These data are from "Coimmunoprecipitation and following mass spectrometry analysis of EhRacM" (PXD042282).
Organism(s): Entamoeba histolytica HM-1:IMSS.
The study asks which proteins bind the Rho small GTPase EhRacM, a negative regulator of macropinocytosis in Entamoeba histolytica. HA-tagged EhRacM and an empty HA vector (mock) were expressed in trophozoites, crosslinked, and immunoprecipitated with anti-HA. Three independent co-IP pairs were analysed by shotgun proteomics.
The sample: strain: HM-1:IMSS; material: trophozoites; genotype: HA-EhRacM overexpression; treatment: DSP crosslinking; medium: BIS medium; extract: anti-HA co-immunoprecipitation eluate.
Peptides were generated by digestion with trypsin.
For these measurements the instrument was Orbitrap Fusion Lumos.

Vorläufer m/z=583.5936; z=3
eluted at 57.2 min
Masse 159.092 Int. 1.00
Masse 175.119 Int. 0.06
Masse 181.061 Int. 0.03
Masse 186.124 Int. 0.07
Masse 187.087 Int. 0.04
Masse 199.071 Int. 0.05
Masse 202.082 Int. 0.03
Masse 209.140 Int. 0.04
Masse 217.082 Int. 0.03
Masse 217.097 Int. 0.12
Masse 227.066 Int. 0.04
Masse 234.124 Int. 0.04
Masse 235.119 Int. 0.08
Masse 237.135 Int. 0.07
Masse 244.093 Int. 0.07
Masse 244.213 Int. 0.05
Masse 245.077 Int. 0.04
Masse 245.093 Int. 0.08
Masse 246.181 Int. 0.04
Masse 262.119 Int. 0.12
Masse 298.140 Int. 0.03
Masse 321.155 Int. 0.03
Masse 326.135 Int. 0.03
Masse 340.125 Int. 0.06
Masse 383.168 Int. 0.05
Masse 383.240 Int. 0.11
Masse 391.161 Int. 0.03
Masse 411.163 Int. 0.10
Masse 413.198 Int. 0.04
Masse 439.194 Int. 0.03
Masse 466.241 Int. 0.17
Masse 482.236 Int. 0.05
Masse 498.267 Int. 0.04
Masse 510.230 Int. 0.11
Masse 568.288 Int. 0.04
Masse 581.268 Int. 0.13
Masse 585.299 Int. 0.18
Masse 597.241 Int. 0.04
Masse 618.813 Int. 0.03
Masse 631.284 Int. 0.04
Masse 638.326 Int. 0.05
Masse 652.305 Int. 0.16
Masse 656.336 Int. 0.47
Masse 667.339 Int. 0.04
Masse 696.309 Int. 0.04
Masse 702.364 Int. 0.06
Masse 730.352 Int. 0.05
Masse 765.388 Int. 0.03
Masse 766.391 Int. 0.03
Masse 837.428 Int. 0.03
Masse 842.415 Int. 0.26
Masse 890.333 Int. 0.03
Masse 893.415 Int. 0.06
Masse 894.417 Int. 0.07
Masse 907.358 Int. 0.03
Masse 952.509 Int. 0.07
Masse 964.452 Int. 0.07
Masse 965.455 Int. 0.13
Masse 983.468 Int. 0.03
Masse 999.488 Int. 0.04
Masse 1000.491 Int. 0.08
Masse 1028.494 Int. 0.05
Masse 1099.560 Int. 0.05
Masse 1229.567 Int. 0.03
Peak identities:
* 246.181 = y2
* 383.240 = y3
* 498.267 = y4
* 585.299 = y5
* 656.336 = y6
* 842.415 = y7
* 1028.494 = y8
* 1229.567 = y10
* 262.119 = b2
* 391.161 = b3
* 907.358 = b7
* 638.326 = y6-H2O
* 413.198 = y7-NH3^2
* 245.093 = b2-NH3
* 890.333 = b7-NH3
* 234.124 = a2
* 199.071 = internal-ES-H2O
* 202.082 = internal-SN
* 209.140 = internal-HV-CO
* 217.082 = internal-ES
* 237.135 = internal-HV
* 244.093 = internal-NE
* 340.125 = internal-SDH
* 411.163 = internal-ASDH
* 439.194 = internal-SDHV
* 159.092 = imm(W)
Best hit: FNEESNWWASDHVK
Confidence: 0.99
PTMs: none
Calculated monoisotopic mass: 1747.7590 Da
Matched intensity: 57%
Bond coverage: 10 of 13
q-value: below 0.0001
Residues whose order the peaks leave open: F1-N2, S5-N6, V13-K14
Further peaks fit a co-eluting peptide: EDVAPHVYAIADGAYR/3 at m/z 582.95, with y1 175.119, b2 245.077, y4 466.241, y5 581.268, y6 652.305, y7 765.388, y9 999.488